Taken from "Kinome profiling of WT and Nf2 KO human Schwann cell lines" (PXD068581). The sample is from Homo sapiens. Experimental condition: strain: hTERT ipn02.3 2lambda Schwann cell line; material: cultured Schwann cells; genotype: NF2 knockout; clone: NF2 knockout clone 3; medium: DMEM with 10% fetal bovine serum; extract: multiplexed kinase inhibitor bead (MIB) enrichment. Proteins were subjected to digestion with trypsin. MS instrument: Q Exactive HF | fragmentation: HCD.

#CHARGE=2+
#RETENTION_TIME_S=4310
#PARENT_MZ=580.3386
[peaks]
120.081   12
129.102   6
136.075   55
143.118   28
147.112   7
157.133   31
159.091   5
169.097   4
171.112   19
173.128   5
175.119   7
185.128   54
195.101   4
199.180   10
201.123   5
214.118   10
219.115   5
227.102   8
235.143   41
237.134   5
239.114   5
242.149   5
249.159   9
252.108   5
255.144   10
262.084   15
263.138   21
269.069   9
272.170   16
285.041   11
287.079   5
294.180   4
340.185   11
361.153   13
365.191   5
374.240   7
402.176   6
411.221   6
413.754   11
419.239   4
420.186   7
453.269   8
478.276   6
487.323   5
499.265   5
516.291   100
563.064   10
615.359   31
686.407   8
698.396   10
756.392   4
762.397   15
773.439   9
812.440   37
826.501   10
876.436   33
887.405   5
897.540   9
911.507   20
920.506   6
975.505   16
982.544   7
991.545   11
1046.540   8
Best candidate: YVAPEIILNK
Conf.: 70%
Competing matches: other, 30%
Peak labels: 136.075 immonium Y | 235.143 a2 | 263.138 b2 | 413.754 y7++ | 826.501 y7 | 897.540 y8 | 374.240 y3 | 147.112 y1 | 129.102 y1-H2O | 487.323 y4